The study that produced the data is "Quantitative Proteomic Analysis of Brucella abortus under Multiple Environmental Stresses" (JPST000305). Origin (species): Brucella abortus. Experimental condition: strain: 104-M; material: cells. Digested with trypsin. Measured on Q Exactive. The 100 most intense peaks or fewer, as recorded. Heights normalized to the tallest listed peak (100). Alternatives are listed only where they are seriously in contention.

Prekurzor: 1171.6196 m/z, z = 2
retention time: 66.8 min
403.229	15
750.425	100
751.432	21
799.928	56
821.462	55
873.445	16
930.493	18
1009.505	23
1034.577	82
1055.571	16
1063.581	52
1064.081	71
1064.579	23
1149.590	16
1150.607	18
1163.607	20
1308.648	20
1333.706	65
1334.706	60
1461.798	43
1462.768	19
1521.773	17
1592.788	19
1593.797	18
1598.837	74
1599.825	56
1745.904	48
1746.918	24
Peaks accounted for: 403.229 y3 +EVR, 750.425 y6 +PHI, 821.462 y7 +A, 1034.577 y9 +NV, 1149.590 y10 +D, 1333.706 y12 +AL, 1461.798 y13 +Q, 1598.837 y14 +H, 799.928 y14²⁺, 1745.904 y15 +F, 873.445 y15²⁺, 1063.581 y19²⁺, 1009.505 b9, 1308.648 b12 +ALD, 1521.773 b14 +NV, 1592.788 b15 +A, 751.432 y6 M+1, 1064.081 y19²⁺ M+1, 1064.579 y19²⁺ M+2, 1334.706 y12 M+1, 1593.797 b15 M+1, 1746.918 y15 M+1
Interpretation: SEPVALFHQALDNVAPHIEVR (secure)
Modifications: none
Precursor error: +2.9 ppm
Backbone bonds with an ion: 10 of 20
Source protein: Small ribosomal subunit protein uS7 (rpsG, Q57CQ4)
Position in protein: 56-76
Protein's organism: Brucella abortus
Precursor neutral mass: 2341.225 Da
Order not shown by the fragments: S1-E2, P3-L6, A10-L11, N13-V14, P16-I18, E19-R21